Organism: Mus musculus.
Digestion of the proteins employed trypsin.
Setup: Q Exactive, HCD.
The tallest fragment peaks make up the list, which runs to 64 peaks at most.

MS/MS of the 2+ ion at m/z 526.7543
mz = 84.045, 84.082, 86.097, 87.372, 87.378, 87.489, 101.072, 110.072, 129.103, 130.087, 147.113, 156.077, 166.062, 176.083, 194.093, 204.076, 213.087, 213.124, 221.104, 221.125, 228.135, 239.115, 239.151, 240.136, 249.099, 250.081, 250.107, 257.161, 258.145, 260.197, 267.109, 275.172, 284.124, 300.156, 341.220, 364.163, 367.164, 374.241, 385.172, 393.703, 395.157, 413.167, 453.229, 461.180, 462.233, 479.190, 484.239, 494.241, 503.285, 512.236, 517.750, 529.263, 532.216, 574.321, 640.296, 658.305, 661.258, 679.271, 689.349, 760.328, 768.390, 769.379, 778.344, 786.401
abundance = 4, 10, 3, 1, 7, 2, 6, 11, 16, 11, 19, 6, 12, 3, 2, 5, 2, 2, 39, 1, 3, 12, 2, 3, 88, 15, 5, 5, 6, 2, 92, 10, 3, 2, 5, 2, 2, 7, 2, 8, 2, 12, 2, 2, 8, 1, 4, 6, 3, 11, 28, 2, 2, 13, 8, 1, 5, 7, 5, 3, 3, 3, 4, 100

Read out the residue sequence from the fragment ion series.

Converting the precursor at m/z 526.7543 (2+) to neutral mass gives 1051.494 Da.

Starting from water plus a proton (19.018), the y series reads from the C-terminus:
y1 147.113: +128.095 = K
y2 275.172: +128.059 = Q
y3 374.241: +99.069 = V
y4 503.285: +129.044 = E
y5 574.321: +71.036 = A
y6 689.349: +115.028 = D
y7 786.401: +97.052 = P
Gap between the last y ion and the whole peptide (MH+): 266.10 = a gap consistent with E + H

b series (read from the N-terminus; start 1.007, a proton):
b2 267.109: +266.102 = a gap consistent with E + H
b3 364.163: +97.054 = P
b4 479.190: +115.027 = D
b6 679.271: +200.081 = a gap consistent with A + E
b7 778.344: +99.073 = V
Taking water and the last b ion from MH+ leaves 256.15 = a gap consistent with K + Q

Reading, N- to C-terminus: <266.102>PDAEVQK (unresolved stretches are given as masses).

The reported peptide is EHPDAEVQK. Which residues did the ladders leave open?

The gap of 266.102 is EH, calculated 266.102.
The peptide's calculated mass is 1051.493 Da.

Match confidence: near certain, 99%
Fragment ions:
ion	m/z
immonium E-18	84.045
immonium K-17	84.082
immonium Q	101.072
immonium H	110.072
y1-18	129.103
y1-17	130.087
y1	147.113
internal-PD	213.087
internal-VQ	228.135
a2	239.115
b2-18	249.099
y2-18	257.161
y2-17	258.145
b2	267.109
y2	275.172
internal-PDA	284.124
internal-AEV	300.156
b3	364.163
y3	374.241
y7^2+	393.703
internal-PDAE	413.167
y8-18^2+	453.229
b4-18	461.180
y8^2+	462.233
b4	479.190
y4	503.285
internal-PDAEV	512.236
prec-18^2+	517.750
b5-18	532.216
y5	574.321
internal-PDAEVQ	640.296
b6-18	661.258
b6	679.271
y6	689.349
b7-18	760.328
y7-18	768.390
y7-17	769.379
b7	778.344
y7	786.401